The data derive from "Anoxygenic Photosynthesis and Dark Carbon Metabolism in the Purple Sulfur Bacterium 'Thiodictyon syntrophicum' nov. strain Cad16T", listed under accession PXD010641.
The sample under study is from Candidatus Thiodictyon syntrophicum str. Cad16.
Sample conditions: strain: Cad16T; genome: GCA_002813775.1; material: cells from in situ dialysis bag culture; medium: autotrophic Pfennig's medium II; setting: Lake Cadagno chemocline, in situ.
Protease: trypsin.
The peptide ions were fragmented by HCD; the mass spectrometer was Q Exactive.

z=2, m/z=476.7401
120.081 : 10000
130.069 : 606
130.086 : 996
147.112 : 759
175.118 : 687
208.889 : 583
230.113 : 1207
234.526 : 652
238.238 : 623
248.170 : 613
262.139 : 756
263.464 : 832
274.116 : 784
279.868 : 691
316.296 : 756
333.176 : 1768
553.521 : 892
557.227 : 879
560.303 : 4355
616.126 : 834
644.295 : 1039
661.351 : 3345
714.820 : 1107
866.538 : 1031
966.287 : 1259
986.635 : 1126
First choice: GSFTGAVADK
Assignment confidence: firm
Other contenders: none found
Modified residues: none; Chemical formula: C41H65N11O15; Theoretical neutral mass: 951.4662 Da; Mass error: -0.5 ppm; Cleavages seen: 5 of 9; Source protein: Sigma-54-dependent Fis family transcriptional regulator (THSYN_00895, A0A2K8U2A0); Residues: 213-222; Neutral mass: 951.466 Da; Residues the ladder does not order: G1-F3, G5-V7
Fragment annotation: y1 +K (147.112), y2 +D (262.139), y3 +A (333.176), y6 +GAV (560.303), y7 +T (661.351), y1-NH3 (130.086), b3-H2O (274.116), int. TGA (230.113), immonium F (120.081)